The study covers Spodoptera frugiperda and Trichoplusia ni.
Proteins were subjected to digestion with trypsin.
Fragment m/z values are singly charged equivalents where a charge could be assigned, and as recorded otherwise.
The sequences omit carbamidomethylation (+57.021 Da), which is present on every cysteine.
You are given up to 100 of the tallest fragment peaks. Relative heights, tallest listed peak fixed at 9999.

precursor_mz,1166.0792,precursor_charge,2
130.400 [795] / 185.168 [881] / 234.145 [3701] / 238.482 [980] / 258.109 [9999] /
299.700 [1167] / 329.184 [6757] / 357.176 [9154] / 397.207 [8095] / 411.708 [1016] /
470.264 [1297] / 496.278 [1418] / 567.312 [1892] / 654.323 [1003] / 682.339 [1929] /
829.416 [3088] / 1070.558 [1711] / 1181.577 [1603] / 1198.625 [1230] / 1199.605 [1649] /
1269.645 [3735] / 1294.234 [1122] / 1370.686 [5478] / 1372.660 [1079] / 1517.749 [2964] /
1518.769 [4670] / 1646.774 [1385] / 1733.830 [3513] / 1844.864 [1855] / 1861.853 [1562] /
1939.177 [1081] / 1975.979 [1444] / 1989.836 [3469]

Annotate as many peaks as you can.
y(2)+ at 234.145; b(3)+ at 258.109; a(4)+ at 329.184; b(4)+ at 357.176; y(3)+ at 397.207; b(5)+ at 470.264; y(4)+ at 496.278; y(5)+ at 567.312; y(6)+ at 682.339; y(7)+ at 829.416; y(9)+ at 1070.558; y(10)-NH3+ at 1181.577; y(10)+ at 1198.625; y(11)+ at 1269.645; y(12)+ at 1370.686; b(13)-NH3+ at 1372.660; y(13)+ at 1517.749; y(14)+ at 1646.774; y(15)+ at 1733.830; y(16)-NH3+ at 1844.864

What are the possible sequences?
* AADVIQSEFTAQQLFDAVYSK 0.99

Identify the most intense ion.
That's b(3)+ at m/z 258.109, in other words the first 3 residues (AAD), charge 1+.

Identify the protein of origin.
39S ribosomal protein L41, mitochondrial (LOC113508896, A0A7E5X3U1, Trichoplusia ni), residues 99 to 119.

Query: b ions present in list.
b3, b4 and b5.

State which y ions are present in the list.
y2, y3, y4, y5, y6, y7, y9, y10, y11, y12, y13, y14 and y15.